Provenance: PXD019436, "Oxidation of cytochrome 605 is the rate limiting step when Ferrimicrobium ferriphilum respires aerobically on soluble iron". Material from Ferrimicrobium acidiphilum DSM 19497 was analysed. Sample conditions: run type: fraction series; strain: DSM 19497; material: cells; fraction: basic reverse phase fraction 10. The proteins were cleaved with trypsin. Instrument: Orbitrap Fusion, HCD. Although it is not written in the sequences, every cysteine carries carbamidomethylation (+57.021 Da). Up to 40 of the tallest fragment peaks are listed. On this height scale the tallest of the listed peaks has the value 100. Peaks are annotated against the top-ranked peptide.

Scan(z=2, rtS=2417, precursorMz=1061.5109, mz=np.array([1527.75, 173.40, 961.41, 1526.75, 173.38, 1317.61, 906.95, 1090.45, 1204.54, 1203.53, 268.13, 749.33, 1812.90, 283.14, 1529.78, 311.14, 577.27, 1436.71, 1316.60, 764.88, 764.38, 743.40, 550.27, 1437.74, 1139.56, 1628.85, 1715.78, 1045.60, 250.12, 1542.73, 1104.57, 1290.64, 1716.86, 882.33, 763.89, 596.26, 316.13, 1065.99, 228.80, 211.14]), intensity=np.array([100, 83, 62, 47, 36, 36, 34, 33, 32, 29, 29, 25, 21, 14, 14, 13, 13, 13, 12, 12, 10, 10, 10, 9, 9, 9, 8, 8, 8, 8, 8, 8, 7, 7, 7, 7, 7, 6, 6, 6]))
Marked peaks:
- 577.27: y4
- 749.33: y6 +GD
- 961.41: y8 +PD
- 1090.45: y9 +E
- 1203.53: y10 +L
- 1316.60: y11 +L
- 1526.75: y13 +PI
- 763.89: y13^2
- 311.14: b2 +YF
- 596.26: b5 +PST
- 1527.75: b14-H2O
- 283.14: a2
- 211.14: internal PI
- 1204.54: y10+i
Possible sequences:
1) YFPSTPILLEPDGDLECR (confidence 90%)
Formula: C95H144N22O31S | Error: -0.8 ppm | From protein: Hyaluronan synthase (hyaD2, A0A0D8FWF3) | Protein positions: 712-729 | Neutral mass: 2121.007 Da